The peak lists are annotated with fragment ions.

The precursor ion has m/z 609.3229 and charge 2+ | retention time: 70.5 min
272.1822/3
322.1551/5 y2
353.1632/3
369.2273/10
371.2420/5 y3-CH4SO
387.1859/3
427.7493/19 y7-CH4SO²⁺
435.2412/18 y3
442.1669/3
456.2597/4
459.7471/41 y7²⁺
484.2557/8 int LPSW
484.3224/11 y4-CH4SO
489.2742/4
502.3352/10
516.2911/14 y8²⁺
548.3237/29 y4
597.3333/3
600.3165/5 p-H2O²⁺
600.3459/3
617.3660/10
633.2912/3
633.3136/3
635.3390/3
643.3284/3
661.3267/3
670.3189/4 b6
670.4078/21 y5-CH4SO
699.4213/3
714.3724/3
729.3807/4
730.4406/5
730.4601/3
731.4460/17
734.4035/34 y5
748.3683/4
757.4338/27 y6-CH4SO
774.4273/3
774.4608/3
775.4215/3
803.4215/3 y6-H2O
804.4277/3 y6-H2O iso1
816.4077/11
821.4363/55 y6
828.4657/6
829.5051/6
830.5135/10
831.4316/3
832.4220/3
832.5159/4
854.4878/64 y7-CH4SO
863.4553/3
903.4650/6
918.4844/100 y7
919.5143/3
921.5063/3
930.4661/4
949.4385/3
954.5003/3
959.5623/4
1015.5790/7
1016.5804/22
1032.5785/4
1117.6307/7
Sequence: GELPSWILM[Oxidation]R
Posterior probability: 0.99
Next best: none
Modifications: oxidation on M9 | Molecular formula: C55H88N14O15S | Mass error: +3.1 ppm | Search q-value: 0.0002 | Protein match: ATP synthase F(0) complex subunit f, mitochondrial (ATP5MF, P56134) | Protein's organism: Homo sapiens | Specificity: one end was not made by the enzyme

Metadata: Origin (species): Homo sapiens. Protease: trypsin. Instrument | timsTOF Pro.